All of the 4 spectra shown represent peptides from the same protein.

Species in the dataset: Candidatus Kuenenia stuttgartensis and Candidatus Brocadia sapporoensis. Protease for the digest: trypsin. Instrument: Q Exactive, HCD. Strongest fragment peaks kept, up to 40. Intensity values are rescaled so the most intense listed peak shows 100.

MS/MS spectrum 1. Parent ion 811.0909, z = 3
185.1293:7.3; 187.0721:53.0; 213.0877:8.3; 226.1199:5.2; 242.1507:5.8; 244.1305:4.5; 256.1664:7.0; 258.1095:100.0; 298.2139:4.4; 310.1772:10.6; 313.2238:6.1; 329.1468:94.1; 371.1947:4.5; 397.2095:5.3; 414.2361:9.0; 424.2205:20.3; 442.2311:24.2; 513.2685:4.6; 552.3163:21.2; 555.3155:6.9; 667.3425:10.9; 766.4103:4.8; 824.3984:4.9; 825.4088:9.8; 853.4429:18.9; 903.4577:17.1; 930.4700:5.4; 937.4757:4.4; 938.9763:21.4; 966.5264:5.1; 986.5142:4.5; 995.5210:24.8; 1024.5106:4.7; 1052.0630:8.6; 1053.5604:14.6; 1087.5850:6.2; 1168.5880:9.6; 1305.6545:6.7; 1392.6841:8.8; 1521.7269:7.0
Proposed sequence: DAAAILAGVKESHDSISVDKNYK
Estimated confidence: very strong
Could also be: none
Marked peaks: 185.1293 int. AI, 187.0721 b2, 242.1507 int. LAG, 244.1305 int. DK, 256.1664 int. AAI, 258.1095 b3, 298.2139 int. AIL, 310.1772 y2, 329.1468 b4, 414.2361 a5, 424.2205 y3, 442.2311 b5, 552.3163 y4, 555.3155 b6, 667.3425 y5, 766.4103 y6, 825.4088 y14²⁺, 853.4429 y7, 903.4577 y16²⁺, 930.4700 y17-NH3²⁺, 938.9763 y17²⁺, 966.5264 y8, 986.5142 y18-H2O²⁺, 995.5210 y18²⁺, 1052.0630 y19²⁺, 1053.5604 y9, 1087.5850 y20²⁺, 1168.5880 y10, 1305.6545 y11, 1392.6841 y12, 1521.7269 y13

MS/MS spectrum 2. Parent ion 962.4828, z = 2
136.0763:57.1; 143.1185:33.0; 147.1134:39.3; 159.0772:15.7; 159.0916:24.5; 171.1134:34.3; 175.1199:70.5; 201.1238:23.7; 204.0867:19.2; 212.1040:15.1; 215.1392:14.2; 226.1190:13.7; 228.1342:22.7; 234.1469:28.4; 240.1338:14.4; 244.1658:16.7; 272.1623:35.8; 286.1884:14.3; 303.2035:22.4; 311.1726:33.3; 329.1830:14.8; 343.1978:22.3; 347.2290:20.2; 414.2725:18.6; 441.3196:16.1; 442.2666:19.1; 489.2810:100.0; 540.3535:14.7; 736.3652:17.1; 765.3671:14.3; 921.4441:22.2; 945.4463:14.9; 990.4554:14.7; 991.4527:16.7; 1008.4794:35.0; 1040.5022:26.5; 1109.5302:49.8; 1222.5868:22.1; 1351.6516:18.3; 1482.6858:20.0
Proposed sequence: AVTGLMELTSGQC[+57.0215]TQLSK
Estimated confidence: very strong
Could also be: none
Marked peaks: 143.1185 a2, 147.1134 y1, 159.0772 int. TG, 171.1134 b2, 201.1238 int. VT, 215.1392 int. LT, 234.1469 y2, 244.1658 a3, 272.1623 b3, 311.1726 b4-H2O, 329.1830 b4, 343.1978 int. TQL, 347.2290 y3, 414.2725 a5, 442.2666 b5, 736.3652 y6, 921.4441 y8, 990.4554 y9-H2O, 991.4527 y9-NH3, 1008.4794 y9, 1109.5302 y10, 1351.6516 y12, 1482.6858 y13

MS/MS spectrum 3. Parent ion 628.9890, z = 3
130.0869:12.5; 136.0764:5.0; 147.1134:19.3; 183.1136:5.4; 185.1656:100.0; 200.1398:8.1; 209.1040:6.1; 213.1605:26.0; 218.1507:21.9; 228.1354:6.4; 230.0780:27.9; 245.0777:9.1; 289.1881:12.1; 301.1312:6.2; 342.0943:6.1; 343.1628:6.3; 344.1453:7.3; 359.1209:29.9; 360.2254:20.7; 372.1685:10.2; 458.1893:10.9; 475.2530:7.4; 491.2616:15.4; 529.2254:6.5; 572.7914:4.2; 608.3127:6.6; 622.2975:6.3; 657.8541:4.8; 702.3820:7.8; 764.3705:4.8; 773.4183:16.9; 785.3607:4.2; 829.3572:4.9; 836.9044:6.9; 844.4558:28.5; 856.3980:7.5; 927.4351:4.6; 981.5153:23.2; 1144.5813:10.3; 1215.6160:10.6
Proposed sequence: VLNDEVAYHAANIDAAAK
Estimated confidence: very strong
Could also be: none
Marked peaks: 130.0869 y1-NH3, 136.0764 Imm-Y, 147.1134 y1, 185.1656 a2, 200.1398 y2-H2O, 209.1040 int. HA, 213.1605 b2, 218.1507 y2, 228.1354 int. LN, 230.0780 int. ND, 245.0777 int. DE, 289.1881 y3, 301.1312 int. YH, 343.1628 int. LND, 344.1453 int. DEV, 359.1209 int. NDE, 360.2254 y4, 372.1685 int. AYH, 458.1893 int. NDEV, 475.2530 y5, 491.2616 y10²⁺, 572.7914 y11²⁺, 608.3127 y12²⁺, 702.3820 y7, 773.4183 y8, 836.9044 y16²⁺, 844.4558 y9, 981.5153 y10, 1144.5813 y11, 1215.6160 y12

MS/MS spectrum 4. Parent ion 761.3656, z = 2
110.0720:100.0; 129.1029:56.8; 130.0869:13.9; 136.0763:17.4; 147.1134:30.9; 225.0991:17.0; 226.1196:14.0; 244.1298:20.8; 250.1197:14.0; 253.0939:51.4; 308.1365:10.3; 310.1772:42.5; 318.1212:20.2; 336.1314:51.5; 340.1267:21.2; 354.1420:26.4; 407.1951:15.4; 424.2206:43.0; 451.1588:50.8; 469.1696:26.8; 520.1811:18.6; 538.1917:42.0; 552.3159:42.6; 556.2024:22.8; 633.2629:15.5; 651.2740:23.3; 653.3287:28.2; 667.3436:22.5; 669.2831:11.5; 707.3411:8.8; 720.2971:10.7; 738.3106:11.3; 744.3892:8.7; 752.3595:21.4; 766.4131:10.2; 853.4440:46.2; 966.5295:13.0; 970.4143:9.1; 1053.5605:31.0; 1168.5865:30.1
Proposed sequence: ESHDSISVDKNYK
Estimated confidence: very strong
Could also be: none
Marked peaks: 110.0720 Imm-H, 129.1029 y1-H2O, 130.0869 y1-NH3, 136.0763 Imm-Y, 147.1134 y1, 225.0991 int. SH, 244.1298 int. DK, 253.0939 int. HD, 310.1772 y2, 336.1314 b3-H2O, 340.1267 int. SHD, 354.1420 b3, 407.1951 y3-NH3, 424.2206 y3, 451.1588 b4-H2O, 469.1696 b4, 538.1917 b5-H2O, 552.3159 y4, 556.2024 b5, 651.2740 b6-H2O, 653.3287 y11²⁺, 667.3436 y5, 669.2831 b6, 738.3106 b7-H2O, 752.3595 prec-H2O²⁺, 766.4131 y6, 853.4440 y7, 966.5295 y8, 970.4143 b9, 1053.5605 y9, 1168.5865 y10

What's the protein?
Small soluble cyt c (naxL, Q1Q7P4, Kuenenia stuttgartiensis).

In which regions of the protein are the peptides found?
AVTGLMELTSGQCTQLSK (44-61), DAAAILAGVKESHDSISVDKNYK (62-84), ESHDSISVDKNYK (72-84), VLNDEVAYHAANIDAAAK (85-102).

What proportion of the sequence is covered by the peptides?
Residues covered: 59; residues in the protein: 135; coverage: 44%.